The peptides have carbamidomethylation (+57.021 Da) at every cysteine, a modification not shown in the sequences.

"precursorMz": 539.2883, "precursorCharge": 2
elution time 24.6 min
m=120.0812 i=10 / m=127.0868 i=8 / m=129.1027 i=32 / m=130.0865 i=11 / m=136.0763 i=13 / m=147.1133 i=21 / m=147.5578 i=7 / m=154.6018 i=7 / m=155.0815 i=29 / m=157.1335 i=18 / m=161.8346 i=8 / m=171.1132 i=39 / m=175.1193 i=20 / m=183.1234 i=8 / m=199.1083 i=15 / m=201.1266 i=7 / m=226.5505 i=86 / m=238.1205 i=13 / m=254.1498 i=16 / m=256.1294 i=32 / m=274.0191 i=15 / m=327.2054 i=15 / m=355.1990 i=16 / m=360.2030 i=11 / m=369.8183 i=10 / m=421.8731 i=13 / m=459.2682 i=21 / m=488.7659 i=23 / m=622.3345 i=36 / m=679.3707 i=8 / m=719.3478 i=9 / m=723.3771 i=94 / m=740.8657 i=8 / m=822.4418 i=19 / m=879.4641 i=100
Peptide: TPGVTYVQGR [very strong]
Modifications: none; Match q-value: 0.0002; Neutral mass: 1076.562 Da; Order not fixed by the main ion series: Q8-G9
Annotation: {"y8": 879.4641, "y6": 723.3771, "a2": 171.1132, "y5": 622.3345, "b3": 256.1294, "int(PG)": 155.0815, "y9(2+)": 488.7659, "y4": 459.2682, "y1": 175.1193, "y7": 822.4418, "b4": 355.1990, "int(PGV)": 254.1498, "a4": 327.2054, "b2": 199.1083, "Imm-Y": 136.0763, "b3-H2O": 238.1205, "y3": 360.2030, "int(PG-CO)": 127.0868}

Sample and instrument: The sample was obtained from Fomitopsis pinicola. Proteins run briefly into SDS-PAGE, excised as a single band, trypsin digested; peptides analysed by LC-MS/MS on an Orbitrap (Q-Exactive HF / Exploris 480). Digestion was done with trypsin. Instrument = Orbitrap Exploris 480.